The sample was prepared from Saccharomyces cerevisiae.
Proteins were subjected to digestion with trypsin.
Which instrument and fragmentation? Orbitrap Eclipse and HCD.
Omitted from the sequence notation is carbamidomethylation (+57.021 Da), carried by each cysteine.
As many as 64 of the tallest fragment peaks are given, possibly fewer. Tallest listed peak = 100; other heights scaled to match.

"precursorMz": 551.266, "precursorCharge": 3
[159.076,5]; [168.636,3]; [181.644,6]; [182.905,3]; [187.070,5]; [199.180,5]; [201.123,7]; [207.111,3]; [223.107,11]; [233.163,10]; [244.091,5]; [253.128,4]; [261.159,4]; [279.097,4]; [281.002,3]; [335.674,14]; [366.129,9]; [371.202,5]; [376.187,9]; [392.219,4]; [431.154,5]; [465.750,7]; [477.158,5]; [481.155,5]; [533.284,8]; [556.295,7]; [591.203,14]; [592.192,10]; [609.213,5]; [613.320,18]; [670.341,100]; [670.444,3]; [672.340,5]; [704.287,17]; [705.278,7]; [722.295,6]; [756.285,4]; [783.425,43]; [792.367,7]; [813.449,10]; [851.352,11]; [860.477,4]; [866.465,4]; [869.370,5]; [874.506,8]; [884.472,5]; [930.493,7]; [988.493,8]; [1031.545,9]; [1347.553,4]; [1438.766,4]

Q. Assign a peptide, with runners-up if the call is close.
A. QDSYDLFLGGFRPH [0.99]

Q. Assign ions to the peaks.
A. 233.163 is internal LF-28, 244.091 is b2, 253.128 is y2, 261.159 is internal LF, 279.097 is internal YD, 335.674 is y6^2+, 366.129 is internal DSY, 376.187 is internal DLF, 392.219 is y7^2+, 465.750 is y8^2+, 477.158 is b4-17, 481.155 is internal DSYD, 556.295 is y4, 591.203 is b5-18, 592.192 is b5-17, 609.213 is b5, 613.320 is y5, 670.341 is y6, 704.287 is b6-18, 705.278 is b6-17, 722.295 is b6, 783.425 is y7, 851.352 is b7-18, 869.370 is b7, 930.493 is y8